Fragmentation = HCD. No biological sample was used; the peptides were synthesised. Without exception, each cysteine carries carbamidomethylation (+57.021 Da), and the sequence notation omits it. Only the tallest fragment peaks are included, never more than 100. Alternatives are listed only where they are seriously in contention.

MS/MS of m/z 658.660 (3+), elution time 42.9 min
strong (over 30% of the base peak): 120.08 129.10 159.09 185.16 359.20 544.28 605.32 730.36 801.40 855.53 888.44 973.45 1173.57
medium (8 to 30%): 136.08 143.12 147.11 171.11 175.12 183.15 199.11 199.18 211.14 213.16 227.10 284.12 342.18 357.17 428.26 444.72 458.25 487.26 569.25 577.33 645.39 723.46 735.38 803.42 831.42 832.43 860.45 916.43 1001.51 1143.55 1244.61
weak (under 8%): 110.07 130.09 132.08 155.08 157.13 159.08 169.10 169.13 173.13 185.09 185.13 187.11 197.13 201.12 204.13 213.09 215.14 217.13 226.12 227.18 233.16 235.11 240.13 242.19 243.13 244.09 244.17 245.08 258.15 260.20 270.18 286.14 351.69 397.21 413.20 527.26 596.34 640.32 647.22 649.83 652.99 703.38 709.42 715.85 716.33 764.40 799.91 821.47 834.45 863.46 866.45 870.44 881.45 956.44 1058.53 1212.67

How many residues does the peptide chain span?
Length: 18 residues.

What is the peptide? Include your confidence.
MRAVFPEGLGDAWGQPSR
Assignment confidence: 0.99

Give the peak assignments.
120.08 [imm(F)]; 143.12 [internal AV-CO]; 159.09 [imm(W)]; 171.11 [internal AV]; 175.12 [y1]; 185.09 [internal PS]; 199.11 [internal PE-CO]; 226.12 [internal QP]; 227.10 [internal PE]; 244.09 [internal GDA]; 284.12 [internal PEG]; 286.14 [internal LGD]; 342.18 [y3-NH3]; 351.69 [b6++]; 357.17 [y6-NH3++]; 359.20 [y3]; 397.21 [internal PEGL]; 444.72 [b8++]; 458.25 [b4]; 487.26 [y4]; 527.26 [y5-NH3]; 544.28 [y5]; 569.25 [internal PEGLGD]; 605.32 [b5]; 715.85 [b13++]; 730.36 [y6]; 801.40 [y7]; 803.42 [a7]; 831.42 [b7]; 860.45 [a8]; 888.44 [b8]; 916.43 [y8]; 973.45 [y9]; 1143.55 [y11]; 1173.57 [b11]; 1244.61 [b12]

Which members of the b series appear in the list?
b4, b5, b6, b7, b8, b11, b12 and b13.

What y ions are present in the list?
y1, y3, y4, y5, y6, y7, y8, y9 and y11.